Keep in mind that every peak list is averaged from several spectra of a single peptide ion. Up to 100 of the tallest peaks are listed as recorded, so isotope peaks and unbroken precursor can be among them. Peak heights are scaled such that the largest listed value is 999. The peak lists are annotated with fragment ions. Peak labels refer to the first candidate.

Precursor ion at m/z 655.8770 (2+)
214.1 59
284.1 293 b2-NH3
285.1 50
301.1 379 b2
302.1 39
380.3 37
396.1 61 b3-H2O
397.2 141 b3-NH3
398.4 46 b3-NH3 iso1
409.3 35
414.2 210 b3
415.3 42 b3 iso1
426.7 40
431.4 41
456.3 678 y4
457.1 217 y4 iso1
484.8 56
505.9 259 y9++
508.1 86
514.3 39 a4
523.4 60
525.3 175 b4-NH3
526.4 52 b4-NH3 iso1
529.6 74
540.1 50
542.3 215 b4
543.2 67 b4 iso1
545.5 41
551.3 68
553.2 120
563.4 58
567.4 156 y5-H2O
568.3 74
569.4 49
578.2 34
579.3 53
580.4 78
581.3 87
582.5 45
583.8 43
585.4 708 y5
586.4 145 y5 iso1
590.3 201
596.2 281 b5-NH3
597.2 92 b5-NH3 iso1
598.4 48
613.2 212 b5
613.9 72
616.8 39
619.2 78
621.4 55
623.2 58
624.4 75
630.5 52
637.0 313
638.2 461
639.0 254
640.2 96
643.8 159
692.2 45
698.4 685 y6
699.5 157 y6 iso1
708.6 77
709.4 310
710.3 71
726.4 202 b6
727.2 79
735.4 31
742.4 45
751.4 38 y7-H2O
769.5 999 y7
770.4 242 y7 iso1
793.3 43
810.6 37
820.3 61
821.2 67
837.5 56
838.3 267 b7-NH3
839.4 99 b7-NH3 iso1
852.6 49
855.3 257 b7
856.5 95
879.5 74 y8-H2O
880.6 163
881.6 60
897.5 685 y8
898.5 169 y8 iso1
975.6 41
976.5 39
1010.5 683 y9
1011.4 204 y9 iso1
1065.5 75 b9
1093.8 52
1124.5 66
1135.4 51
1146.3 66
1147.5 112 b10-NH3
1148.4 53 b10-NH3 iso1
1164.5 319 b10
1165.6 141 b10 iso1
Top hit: WNLQAIEPLVK (very strong)
Elemental formula: C62H99N15O16
Theoretical neutral mass: 1309.7394 Da
Explained intensity: 67%
Backbone bonds with an ion: 8 of 10
Taxon: Schizosaccharomyces pombe

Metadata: Organism: Schizosaccharomyces pombe. Fragmentation was carried out by CID. Fragment tolerance: 0.5 m/z.